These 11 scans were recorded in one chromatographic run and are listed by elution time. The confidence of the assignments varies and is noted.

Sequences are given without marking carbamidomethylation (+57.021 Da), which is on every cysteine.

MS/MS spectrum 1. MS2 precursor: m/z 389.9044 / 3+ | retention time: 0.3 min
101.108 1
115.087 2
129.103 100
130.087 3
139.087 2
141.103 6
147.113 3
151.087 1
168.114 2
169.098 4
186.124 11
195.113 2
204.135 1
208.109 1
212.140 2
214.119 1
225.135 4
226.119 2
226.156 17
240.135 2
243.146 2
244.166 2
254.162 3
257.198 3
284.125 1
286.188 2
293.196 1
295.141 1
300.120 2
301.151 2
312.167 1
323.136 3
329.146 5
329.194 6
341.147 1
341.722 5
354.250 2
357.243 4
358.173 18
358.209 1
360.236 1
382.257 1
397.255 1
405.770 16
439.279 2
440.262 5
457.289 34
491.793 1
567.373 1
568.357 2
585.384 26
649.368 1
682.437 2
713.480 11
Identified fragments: y1 = 147.113, y2 = 204.135, y3 = 360.236, y4 = 457.289, y5 = 585.384, y5 2+ = 293.196, y6 = 713.480, y6 2+ = 357.243, y7 2+ = 405.770, y9 2+ = 491.793, b2 = 186.124, b3 = 243.146, b4 = 358.173, y1-H2O = 129.103, y1-NH3 = 130.087, y4-H2O = 439.279, y4-NH3 = 440.262, y5-NH3 = 568.357, y7-NH3 2+ = 397.255, b2-H2O = 168.114, b2-NH3 = 169.098, b3-H2O = 225.135, b3-NH3 = 226.119, b4-NH3 = 341.147, int. PK = 226.156, int. PR = 254.162, int. KK = 257.198, int. KGD = 301.151, int. PKK = 354.250, int. KPR = 382.257, imm. K = 101.108
Matches: {"GKGDPKKPRGK": "75%", "another sequence or form": "25%"}

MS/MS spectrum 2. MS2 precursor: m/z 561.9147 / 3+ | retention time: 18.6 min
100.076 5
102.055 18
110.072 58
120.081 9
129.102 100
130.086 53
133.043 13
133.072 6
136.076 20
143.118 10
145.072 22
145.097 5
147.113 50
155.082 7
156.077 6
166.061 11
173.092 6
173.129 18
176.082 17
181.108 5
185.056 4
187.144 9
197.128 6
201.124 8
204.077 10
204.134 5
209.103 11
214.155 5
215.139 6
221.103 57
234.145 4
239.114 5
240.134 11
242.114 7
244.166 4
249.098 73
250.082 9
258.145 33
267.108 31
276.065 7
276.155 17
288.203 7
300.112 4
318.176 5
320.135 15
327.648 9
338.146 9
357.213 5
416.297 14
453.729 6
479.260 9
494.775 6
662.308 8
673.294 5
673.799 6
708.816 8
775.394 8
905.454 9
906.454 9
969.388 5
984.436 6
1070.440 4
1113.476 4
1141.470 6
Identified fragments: y1 = 147.113, y2 = 276.155, y10 2+ = 673.294, y11 2+ = 708.816, b2 = 267.108, b3 = 338.146, y1-H2O = 129.102, y1-NH3 = 130.086, y2-H2O = 258.145, b2-H2O = 249.098, b3-H2O = 320.135, a1 = 102.055, a2 = 239.114, int. AT-CO = 145.097, int. AT-H2O = 155.082, int. AT = 173.092, int. SL-CO = 173.129, int. HA-CO = 181.108, int. SL = 201.124, int. HA = 209.103, imm. H = 110.072, imm. C(cam) = 133.043, imm. Y = 136.076, y10 2+ 13C = 673.799
Matches: {"EHATSLCRCYEEK via the M+1 peak": "85%", "another sequence or form": "15%"}
Mods: only the fixed ones; Calculated monoisotopic mass: 1681.7188 Da; Bond coverage: 4 of 12; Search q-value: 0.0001

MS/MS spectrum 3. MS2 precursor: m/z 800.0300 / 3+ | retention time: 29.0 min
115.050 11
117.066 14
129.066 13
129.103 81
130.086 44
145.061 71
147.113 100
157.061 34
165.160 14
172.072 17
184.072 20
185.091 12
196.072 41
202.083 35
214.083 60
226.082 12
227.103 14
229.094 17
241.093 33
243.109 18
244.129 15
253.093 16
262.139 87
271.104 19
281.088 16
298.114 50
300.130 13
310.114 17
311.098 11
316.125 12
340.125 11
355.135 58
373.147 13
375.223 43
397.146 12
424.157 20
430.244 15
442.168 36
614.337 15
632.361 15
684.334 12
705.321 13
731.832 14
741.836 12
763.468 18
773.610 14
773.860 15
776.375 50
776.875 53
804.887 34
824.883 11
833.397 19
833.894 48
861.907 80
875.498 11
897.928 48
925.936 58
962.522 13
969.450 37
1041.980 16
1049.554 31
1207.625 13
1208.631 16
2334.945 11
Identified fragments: y1 = 147.113, y2 = 262.139, y3 = 375.223, y6 = 632.361, y8 = 875.498, y9 = 962.522, y10 = 1049.554, y12 = 1207.625, y13 2+ = 684.334, y15 2+ = 776.375, y16 2+ = 804.887, y17 2+ = 833.397, y18 2+ = 861.907, y20 2+ = 925.936, y21 2+ = 969.450, b2 = 145.061, b3 = 202.083, b5 = 316.125, b6 = 373.147, y1-H2O = 129.103, y1-NH3 = 130.086, y2-H2O = 244.129, y17-NH3 2+ = 824.883, b3-H2O = 184.072, b4-H2O = 241.093, b5-H2O = 298.114, b6-H2O = 355.135, b7-H2O = 442.168, a2 = 117.066, int. GG = 115.050, int. GA = 129.066, int. GGG = 172.072, int. PS = 185.091, int. GGGG = 229.094, int. GAGG = 243.109, y15 2+ 13C = 776.875, y17 2+ 13C = 833.894, y12 13C = 1208.631
Matches: {"SGGGGGSSGAGGGPSCGTSSSRSGLLDK via the M+1 peak": "99%"}
Mods: only the fixed ones; Calculated monoisotopic mass: 2396.0622 Da; Bond coverage: 19 of 27; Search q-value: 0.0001

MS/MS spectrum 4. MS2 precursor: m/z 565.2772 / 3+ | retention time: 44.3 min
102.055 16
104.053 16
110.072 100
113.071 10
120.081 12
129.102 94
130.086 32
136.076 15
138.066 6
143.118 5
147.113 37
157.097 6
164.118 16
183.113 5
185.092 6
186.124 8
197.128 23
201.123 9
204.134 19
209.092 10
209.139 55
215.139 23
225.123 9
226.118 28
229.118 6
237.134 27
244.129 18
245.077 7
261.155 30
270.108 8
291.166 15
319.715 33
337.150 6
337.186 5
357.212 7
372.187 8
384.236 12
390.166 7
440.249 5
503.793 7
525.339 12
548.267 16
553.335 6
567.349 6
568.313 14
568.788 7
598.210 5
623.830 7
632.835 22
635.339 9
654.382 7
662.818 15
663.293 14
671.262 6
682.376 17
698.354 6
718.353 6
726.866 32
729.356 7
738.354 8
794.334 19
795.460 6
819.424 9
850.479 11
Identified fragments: no ion series assigned
Matches: not identified

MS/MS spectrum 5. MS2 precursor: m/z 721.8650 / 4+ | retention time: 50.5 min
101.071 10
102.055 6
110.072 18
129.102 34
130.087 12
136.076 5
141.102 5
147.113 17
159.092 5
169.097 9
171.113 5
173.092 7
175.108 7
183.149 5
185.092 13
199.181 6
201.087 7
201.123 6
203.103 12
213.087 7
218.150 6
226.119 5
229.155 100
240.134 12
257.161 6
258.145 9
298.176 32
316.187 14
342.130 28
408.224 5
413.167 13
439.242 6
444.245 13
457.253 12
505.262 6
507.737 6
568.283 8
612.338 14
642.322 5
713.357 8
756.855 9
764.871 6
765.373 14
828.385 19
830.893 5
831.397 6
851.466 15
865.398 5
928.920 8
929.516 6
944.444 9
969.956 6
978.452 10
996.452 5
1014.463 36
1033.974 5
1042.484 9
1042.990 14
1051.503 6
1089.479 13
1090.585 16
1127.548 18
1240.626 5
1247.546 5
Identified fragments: y2 = 229.155, y3 = 316.187, b2 = 173.092, b4 = 457.253, b9 = 1089.479, b11 = 1247.546, b13 2+ = 756.855, b16 2+ = 928.920, b17 2+ = 978.452, b18 2+ = 1042.484, y3-H2O = 298.176, b4-H2O = 439.242, b18-NH3 2+ = 1033.974, imm. Q = 101.071, imm. E = 102.055, imm. H = 110.072, imm. Y = 136.076, b18 2+ 13C = 1042.990
Matches: {"ATQRPPYCDGTHKSEQVQKAEVGSPL via the M+1 peak": "90%"}
Mods: only the fixed ones; Calculated monoisotopic mass: 2882.3981 Da; Bond coverage: 10 of 25; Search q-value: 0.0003

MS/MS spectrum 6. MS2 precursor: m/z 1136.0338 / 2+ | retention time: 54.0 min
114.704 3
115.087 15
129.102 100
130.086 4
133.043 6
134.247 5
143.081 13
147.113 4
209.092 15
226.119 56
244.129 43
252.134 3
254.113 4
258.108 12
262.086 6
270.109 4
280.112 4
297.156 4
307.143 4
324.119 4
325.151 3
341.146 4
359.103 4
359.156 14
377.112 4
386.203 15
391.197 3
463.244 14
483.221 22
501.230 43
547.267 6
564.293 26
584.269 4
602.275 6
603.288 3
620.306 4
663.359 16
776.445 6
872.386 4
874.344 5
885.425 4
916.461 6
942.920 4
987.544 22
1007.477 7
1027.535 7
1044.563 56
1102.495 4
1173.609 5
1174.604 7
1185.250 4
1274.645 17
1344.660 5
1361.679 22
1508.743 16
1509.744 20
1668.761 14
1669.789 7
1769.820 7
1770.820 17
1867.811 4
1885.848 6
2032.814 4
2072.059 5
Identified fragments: y1 = 147.113, y2 = 307.143, y3 = 463.244, y4 = 564.293, y5 = 663.359, y6 = 776.445, y8 = 987.544, y9 = 1044.563, y10 = 1173.609, y11 = 1274.645, y12 = 1361.679, y13 = 1508.743, y14 = 1668.761, y15 = 1769.820, y15 2+ = 885.425, y16 2+ = 942.920, b2 = 143.081, b3 = 258.108, b4 = 386.203, b5 = 501.230, b6 = 602.275, y1-H2O = 129.102, y1-NH3 = 130.086, y4-NH3 = 547.267, y9-NH3 = 1027.535, y12-NH3 = 1344.660, y16-NH3 = 1867.811, b5-H2O = 483.221, b6-H2O = 584.269, a2 = 115.087, int. DK = 244.129, int. TC = 262.086, int. DTC-H2O = 359.103, int. DKD = 359.156, int. DTC = 377.112, imm. C(cam) = 133.043, y10 13C = 1174.604, y13 13C = 1509.744, y15 13C = 1770.820
Matches: {"AADKDTCFSTEGPNLVTRCK via the M+1 peak": "99%"}
Mods: only the fixed ones; Calculated monoisotopic mass: 2269.0467 Da; Bond coverage: 17 of 19; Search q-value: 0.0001

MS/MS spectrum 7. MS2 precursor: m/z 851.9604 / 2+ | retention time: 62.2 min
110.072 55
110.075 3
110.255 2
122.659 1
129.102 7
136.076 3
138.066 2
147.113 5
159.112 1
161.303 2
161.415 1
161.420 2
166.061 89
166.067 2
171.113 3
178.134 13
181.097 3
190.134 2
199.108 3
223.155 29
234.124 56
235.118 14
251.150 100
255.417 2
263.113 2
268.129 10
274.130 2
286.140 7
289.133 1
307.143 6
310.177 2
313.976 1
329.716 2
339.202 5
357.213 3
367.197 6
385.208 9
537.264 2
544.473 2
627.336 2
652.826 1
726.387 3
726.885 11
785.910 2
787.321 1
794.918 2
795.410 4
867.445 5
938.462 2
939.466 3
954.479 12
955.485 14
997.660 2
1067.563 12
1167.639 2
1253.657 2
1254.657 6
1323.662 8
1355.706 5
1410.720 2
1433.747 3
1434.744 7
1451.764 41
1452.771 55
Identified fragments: y1 = 147.113, y2 = 307.143, y7 = 867.445, y8 = 954.479, y9 = 1067.563, y11 = 1253.657, y11 2+ = 627.336, y13 = 1451.764, y13 2+ = 726.387, y14 2+ = 794.918, b2 = 251.150, y1-H2O = 129.102, y2-H2O = 289.133, y13-H2O = 1433.747, y13-NH3 = 1434.744, y14-H2O 2+ = 785.910, a2 = 223.155, int. PT-CO = 171.113, int. PT-H2O = 181.097, int. PT = 199.108, int. HP = 235.118, int. PTS-H2O = 268.129, int. PTS = 286.140, int. VISG = 357.213, int. PTSV = 385.208, imm. H = 110.072, imm. Y = 136.076, y13 2+ 13C = 726.885, y8 13C = 955.485, y11 13C = 1254.657, y13 13C = 1452.771
Matches: {"IHPTSVISGYRLACK via the M+1 peak": "99%"}
Mods: only the fixed ones; Calculated monoisotopic mass: 1700.9032 Da; Bond coverage: 8 of 14; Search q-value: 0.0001

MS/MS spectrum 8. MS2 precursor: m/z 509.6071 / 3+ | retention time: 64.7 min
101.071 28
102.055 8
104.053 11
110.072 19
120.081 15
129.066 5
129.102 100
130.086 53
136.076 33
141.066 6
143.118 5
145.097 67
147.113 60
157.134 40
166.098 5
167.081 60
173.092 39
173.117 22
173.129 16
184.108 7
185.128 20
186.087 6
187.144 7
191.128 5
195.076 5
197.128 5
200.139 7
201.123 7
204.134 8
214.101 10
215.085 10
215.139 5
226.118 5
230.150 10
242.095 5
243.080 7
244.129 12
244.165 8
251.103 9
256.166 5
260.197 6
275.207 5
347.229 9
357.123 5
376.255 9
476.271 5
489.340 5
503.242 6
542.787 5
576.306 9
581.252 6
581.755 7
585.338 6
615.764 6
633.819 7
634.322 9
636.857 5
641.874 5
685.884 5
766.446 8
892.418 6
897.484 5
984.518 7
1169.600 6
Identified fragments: y1 = 147.113, y2 = 275.207, y3 = 376.255, y4 = 489.340, y6 = 766.446, y7 = 897.484, y8 = 984.518, y10 = 1169.600, b2 = 173.092, b3 = 244.129, y1-H2O = 129.102, y1-NH3 = 130.086, b3-H2O = 226.118, a2 = 145.097, int. AAI = 256.166, imm. M = 104.053, imm. Y = 136.076
Matches: {"TAAIANSMNYLTKK via the M+1 peak": "99%"}
Mods: none; Calculated monoisotopic mass: 1524.7970 Da; Bond coverage: 10 of 13; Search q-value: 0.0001

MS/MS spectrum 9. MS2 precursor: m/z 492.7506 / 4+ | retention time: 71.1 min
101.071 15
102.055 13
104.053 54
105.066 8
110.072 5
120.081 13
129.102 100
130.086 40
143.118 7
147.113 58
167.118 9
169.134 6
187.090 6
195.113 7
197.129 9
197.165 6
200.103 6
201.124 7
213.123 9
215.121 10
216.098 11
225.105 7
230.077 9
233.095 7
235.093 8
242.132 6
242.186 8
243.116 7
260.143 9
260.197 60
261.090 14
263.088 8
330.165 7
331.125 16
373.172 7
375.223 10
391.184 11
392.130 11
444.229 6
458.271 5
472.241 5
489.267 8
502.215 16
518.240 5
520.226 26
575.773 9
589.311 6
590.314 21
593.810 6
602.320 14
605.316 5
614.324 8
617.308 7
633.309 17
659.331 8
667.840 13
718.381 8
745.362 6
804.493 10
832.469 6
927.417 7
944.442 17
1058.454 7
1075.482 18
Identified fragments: y1 = 147.113, y2 = 260.197, y3 = 375.223, y4 = 489.267, y5 = 590.314, y10 2+ = 602.320, y11 2+ = 667.840, b2 = 260.143, b3 = 391.184, b4 = 520.226, b5 = 633.309, b9 2+ = 575.773, y1-H2O = 129.102, y1-NH3 = 130.086, y2-H2O = 242.186, y4-NH3 = 472.241, y10-NH3 2+ = 593.810, y11-NH3 2+ = 659.331, b2-H2O = 242.132, b2-NH3 = 243.116, b3-H2O = 373.172, b3-H2O 2+ = 187.090, b4-H2O = 502.215, a5 = 605.316, int. TN = 216.098, int. ND = 230.077, int. MT = 233.095, int. MM-CO = 235.093, int. ME = 261.090, int. MM = 263.088, int. TND = 331.125, int. MME = 392.130, int. MTRE = 518.240, imm. Q = 101.071, imm. E = 102.055, imm. M = 104.053
Matches: {"KMMEIMTREVQTNDLK via the M+1 peak": "99%"}
Mods: none; Calculated monoisotopic mass: 1965.9686 Da; Bond coverage: 11 of 15; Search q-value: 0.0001

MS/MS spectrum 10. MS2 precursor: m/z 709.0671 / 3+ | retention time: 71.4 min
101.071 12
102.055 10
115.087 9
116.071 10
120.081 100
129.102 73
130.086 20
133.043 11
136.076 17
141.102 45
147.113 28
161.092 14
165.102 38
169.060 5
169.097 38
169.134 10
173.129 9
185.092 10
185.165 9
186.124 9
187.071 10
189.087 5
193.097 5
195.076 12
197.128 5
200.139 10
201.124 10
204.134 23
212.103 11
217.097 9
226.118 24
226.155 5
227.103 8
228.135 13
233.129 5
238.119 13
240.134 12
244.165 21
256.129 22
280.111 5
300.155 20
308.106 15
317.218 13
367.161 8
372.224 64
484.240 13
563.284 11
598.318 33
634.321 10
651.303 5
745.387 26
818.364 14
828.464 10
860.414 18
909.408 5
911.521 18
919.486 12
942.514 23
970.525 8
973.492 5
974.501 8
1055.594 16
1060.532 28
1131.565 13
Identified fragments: y1 = 147.113, y2 = 244.165, y7 = 828.464, y8 = 942.514, y9 = 1055.594, b2 = 187.071, b3 = 300.155, b9 = 970.525, y1-H2O = 129.102, y1-NH3 = 130.086, y2-H2O = 226.155, b2-H2O = 169.060, a1 = 102.055, imm. Q = 101.071
Matches: {"EGIVKQDSLVINLNRSNPK via the M+1 peak": "90%"}
Mods: none; Calculated monoisotopic mass: 2123.1699 Da; Bond coverage: 8 of 18; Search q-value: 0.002

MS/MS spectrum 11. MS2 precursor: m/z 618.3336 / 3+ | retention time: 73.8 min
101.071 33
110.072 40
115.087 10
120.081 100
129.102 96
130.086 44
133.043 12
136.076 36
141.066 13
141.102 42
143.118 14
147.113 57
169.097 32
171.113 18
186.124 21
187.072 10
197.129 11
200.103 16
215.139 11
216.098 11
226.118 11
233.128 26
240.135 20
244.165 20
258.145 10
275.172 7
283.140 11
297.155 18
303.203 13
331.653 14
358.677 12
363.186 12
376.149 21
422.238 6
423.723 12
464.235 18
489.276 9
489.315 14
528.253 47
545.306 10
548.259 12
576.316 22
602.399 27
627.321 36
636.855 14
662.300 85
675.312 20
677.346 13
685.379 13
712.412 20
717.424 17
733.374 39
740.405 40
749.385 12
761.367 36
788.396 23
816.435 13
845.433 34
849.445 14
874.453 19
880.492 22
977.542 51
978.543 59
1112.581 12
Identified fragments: y1 = 147.113, y4 = 489.315, y5 = 602.399, y6 = 717.424, y7 = 880.492, y8 = 977.542, y8 2+ = 489.276, b4 = 548.259, b5 = 662.300, b5 2+ = 331.653, b6 = 761.367, b7 = 874.453, y1-H2O = 129.102, y1-NH3 = 130.086, a6 = 733.374, int. PYD = 376.149, imm. Y = 136.076, y8 13C = 978.543
Matches: {"NRYNNVLPYDISRVK via the M+2 peak": "99%"}
Mods: none; Calculated monoisotopic mass: 1849.9799 Da; Bond coverage: 9 of 14; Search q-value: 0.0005

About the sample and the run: The sample originates from Mus musculus. The sample: fraction: SAX fraction pH 11. The protease here was trypsin. Dissociation method: HCD.